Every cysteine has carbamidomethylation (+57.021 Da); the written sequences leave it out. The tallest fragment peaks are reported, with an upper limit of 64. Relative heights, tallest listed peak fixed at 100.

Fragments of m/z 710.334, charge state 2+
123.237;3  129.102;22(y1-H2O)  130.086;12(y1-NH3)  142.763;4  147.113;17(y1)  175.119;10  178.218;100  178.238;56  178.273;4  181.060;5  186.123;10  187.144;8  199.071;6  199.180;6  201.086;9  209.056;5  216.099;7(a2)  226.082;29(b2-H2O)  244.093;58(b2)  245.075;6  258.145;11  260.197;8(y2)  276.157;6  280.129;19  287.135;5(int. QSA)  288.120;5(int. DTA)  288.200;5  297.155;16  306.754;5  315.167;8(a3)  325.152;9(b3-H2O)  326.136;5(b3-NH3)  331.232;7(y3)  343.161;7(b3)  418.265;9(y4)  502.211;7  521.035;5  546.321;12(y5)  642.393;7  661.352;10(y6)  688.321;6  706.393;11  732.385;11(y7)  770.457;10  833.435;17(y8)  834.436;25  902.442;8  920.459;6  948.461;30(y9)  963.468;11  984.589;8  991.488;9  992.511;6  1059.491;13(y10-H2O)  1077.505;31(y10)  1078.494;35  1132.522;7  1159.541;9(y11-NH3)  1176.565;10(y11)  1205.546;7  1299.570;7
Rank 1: ENVEDTADQSAIK
Estimated confidence: very strong
Modified residues: none; Molecular formula: C57H94N16O26; Matched intensity: 43%; Backbone bonds with an ion: 11 of 12; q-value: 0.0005; Neutral mass: 1418.653 Da

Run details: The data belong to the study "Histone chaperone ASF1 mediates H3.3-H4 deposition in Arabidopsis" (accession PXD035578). The biological material was derived from Arabidopsis thaliana. Sample details: strain: Col-0; method: IP-MS, 140 min gradient, Orbitrap. Proteins were cut into peptides with trypsin. The peptide ions were fragmented by HCD.